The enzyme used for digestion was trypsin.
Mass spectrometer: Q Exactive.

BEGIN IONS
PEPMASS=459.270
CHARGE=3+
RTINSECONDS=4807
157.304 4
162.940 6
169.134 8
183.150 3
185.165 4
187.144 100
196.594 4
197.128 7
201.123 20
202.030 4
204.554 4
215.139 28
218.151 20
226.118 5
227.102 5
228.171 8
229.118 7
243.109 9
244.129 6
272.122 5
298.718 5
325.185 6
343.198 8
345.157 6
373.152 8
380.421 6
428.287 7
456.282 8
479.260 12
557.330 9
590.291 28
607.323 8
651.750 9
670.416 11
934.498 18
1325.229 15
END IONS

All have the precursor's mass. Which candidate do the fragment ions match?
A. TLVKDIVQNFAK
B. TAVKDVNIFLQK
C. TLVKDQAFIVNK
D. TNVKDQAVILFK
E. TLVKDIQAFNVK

Option A: TLVKDIVQNFAK.

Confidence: near certain
Assignments: 187.144: a(2), 197.128: b(2)-H2O, 201.123: y(2)-NH3, 215.139: b(2), 218.151: y(2), 228.171: int(VK), 229.118: int(DI), 243.109: int(QN), 244.129: int(KD), 343.198: int(VKD), 456.282: int(LVKD), 479.260: y(4), 557.330: b(5), 590.291: y(5)-NH3, 607.323: y(5), 670.416: b(6), 934.498: y(8)